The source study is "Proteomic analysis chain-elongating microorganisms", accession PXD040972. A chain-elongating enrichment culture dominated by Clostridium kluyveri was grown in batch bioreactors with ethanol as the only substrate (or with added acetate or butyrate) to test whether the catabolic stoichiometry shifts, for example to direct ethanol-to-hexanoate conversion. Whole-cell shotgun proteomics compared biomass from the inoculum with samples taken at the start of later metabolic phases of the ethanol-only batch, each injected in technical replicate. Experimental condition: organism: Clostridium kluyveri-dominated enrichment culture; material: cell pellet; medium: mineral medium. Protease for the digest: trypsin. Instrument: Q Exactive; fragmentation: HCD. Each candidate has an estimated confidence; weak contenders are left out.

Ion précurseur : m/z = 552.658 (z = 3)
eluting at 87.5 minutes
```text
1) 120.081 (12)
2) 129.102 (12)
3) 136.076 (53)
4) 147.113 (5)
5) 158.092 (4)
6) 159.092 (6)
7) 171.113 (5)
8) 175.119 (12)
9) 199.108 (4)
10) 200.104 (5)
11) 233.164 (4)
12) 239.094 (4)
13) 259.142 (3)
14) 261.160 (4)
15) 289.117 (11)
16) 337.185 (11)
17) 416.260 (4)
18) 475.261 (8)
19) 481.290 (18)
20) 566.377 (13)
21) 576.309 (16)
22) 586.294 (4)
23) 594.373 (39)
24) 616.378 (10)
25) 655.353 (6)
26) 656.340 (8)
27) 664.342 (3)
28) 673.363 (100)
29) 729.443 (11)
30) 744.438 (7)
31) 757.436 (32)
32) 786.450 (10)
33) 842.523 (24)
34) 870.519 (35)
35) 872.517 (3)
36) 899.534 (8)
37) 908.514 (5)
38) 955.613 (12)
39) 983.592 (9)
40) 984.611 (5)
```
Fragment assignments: 175.119 -> y1 +R, 475.261 -> y4 +AQT, 576.309 -> y5 +T, 673.363 -> y6 +P, 337.185 -> y6++, 786.450 -> y7 +L, 899.534 -> y8 +L, 481.290 -> b4, 594.373 -> b5 +L, 757.436 -> b6 +Y, 870.519 -> b7 +L, 983.592 -> b8 +L, 158.092 -> y1-NH3, 259.142 -> y2-NH3, 655.353 -> y6-H2O, 656.340 -> y6-NH3, 566.377 -> a5, 729.443 -> a6, 842.523 -> a7, 955.613 -> a8, 171.113 -> internal-PT-CO, 199.108 -> internal-PT, 200.104 -> internal-AQ, 136.076 -> imm Y
Proposed sequence: RLPNLYLLPTAQTR - 99%
PTMs: none
Formula: C75H126N22O20
Monoisotopic mass: 1654.9519 Da
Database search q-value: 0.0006
Measured neutral mass: 1654.952 Da
Residues whose order the peaks leave open: R1-N4, A11-T13